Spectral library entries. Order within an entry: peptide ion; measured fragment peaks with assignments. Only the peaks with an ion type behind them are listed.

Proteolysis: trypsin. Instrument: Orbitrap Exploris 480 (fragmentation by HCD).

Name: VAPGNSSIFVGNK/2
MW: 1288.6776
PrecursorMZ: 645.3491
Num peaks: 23
120.080 26 imm. F
127.086 14 int. PG-28
129.102 100 y1-18
130.086 20 y1-17
141.102 14 int. AP-28
143.117 35 a2
147.112 45 y1
155.081 38 int. PG
169.096 12 int. AP
171.112 26 b2
201.123 21 int. SI
226.118 20 int. APG
269.124 21 int. PGN
318.176 30 y3
417.248 16 y4
551.780 19 y11-17^2
560.291 57 y11^2
564.314 24 y5
764.432 14 y7
851.459 15 y8
965.502 18 y9
1022.522 42 y10
1119.569 14 y11
Confidence in the match: almost certain, 99%

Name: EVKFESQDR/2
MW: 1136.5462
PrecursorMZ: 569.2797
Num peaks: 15
120.080 17 imm. F
175.119 35 y1
201.123 38 a2
217.081 6 int. ES
228.168 6 int. VK
229.118 6 b2
446.711 9 y7-17^2
455.224 36 y7^2
486.270 11 b4-18
505.235 28 y4
560.275 29 p-18^2
616.264 6 y5-18
634.278 45 y5
781.345 100 y6
909.439 31 y7
Confidence in the match: almost certain, 99%

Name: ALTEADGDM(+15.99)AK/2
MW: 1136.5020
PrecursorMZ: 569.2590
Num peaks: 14
129.102 45 y1-18
147.112 23 y1
157.133 100 a2
185.128 54 b2
268.167 12 b3-18
286.175 10 b3
365.184 14 y3
473.235 12 y5-64
537.237 18 y5
659.298 30 y7-64
723.295 39 y7
788.343 17 y8-64
852.331 22 y8
953.382 27 y9
Confidence in the match: almost certain, 99%